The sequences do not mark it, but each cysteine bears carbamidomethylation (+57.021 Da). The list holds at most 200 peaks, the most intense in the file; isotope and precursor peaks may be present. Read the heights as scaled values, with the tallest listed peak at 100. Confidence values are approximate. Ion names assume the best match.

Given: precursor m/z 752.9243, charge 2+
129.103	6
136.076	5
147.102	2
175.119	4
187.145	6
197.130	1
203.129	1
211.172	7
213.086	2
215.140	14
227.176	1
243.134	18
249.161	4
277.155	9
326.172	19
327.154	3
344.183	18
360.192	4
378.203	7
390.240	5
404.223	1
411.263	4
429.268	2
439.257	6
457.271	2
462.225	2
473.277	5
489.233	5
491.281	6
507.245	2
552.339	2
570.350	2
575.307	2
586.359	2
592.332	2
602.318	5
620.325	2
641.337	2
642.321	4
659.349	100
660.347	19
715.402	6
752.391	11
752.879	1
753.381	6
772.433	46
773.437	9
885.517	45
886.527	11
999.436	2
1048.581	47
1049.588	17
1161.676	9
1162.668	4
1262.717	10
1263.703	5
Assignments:
| m/z | ion |
|---|---|
| 659.349 | y6 |
| 1048.581 | y9 |
| 772.433 | y7 |
| 885.517 | y8 |
| 660.347 | y6 13C |
| 326.172 | b3-H2O |
| 344.183 | b3 |
| 243.134 | b2 |
| 1049.588 | y9 13C |
| 215.140 | a2 |
| 886.527 | y8 13C |
| 1262.717 | y11 |
| 773.437 | y7 13C |
| 1161.676 | y10 |
| 277.155 | internal LY |
| 378.203 | y7-NH3(2+) |
| 439.257 | b4-H2O |
| 715.402 | b6-H2O |
| 602.318 | b5-H2O |
| 390.240 | internal LYL |
| 136.076 | imm(Y) |
| 175.119 | y1 |
| 249.161 | internal LY-CO |
| 642.321 | y6-NH3 |
| 620.325 | b5 |
| 457.271 | b4 |
| 507.245 | internal ETLY |
| 641.337 | y6-H2O |
| 592.332 | a5 |
| 429.268 | a4 |
| 404.223 | y3 |
| 227.176 | internal LL |
Interpretation: LETLYLLPASQTR
Probability: 99%
Modifications: none; Monoisotopic mass: 1503.8297 Da; Share of listed intensity explained: 83%; Backbone bonds with an ion: 8 of 12; Protein's organism: Brucella abortus; Residues the ladder does not order: L1-E2, P8-S10, Q11-T12

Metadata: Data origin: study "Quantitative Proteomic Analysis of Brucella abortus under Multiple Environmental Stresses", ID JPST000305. The sample material stems from Brucella abortus. Recorded for this sample: strain: 104-M; material: cells. Digestion protease: trypsin. Note that the instrument was Q Exactive.